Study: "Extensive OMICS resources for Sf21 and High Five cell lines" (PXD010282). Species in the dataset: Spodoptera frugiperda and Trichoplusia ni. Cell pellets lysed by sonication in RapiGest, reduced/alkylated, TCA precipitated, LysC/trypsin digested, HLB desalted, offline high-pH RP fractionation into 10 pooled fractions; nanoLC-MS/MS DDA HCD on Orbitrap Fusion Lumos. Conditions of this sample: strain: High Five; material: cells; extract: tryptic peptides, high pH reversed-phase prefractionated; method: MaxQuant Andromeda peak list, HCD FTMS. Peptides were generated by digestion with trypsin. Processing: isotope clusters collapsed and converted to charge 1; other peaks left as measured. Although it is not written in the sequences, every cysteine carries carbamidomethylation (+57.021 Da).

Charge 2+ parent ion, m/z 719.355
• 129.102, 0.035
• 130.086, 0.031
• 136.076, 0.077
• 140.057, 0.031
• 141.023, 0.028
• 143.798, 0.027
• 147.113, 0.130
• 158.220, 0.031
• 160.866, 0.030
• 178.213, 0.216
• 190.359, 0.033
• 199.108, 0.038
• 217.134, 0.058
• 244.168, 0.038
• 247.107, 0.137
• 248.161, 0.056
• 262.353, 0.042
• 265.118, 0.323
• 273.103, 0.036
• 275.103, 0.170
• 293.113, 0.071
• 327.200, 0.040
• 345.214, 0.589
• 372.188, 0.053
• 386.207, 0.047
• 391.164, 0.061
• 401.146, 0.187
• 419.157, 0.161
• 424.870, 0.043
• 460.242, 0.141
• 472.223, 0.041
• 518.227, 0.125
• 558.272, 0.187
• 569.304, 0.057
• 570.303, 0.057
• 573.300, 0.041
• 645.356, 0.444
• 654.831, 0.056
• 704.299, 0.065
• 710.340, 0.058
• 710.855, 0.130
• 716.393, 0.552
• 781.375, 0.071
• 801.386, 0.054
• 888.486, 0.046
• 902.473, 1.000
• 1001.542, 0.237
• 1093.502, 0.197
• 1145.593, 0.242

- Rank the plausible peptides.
  1. EYGSVWAGKDPTK [0.99]

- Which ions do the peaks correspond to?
  y1 (147.113); y2 (248.161); y3 (345.214); y4 (460.242); y6 (645.356); y7 (716.393); y8 (902.473); y9 (1001.542); y11 (1145.593); y11 2+ (573.300); y12 2+ (654.831); b2 (293.113); b10 (1093.502); y1-H2O (129.102); y1-NH3 (130.086); y3-H2O (327.200); b2-H2O (275.103); b4-H2O (419.157); b5-H2O (518.227); b6-H2O (704.299); a2 (265.118); internal PT (199.108); internal AGKD (372.188); immonium Y (136.076)

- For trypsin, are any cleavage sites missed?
  Yes: after K9 (1 in all).

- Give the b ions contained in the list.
  b2 and b10.

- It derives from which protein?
  Staphylococcal nuclease domain-containing protein 1 (LOC113498757, A0A7E5W287, Trichoplusia ni), residues 97 to 109.

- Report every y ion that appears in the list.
  y1, y2, y3, y4, y6, y7, y8, y9, y11 and y12.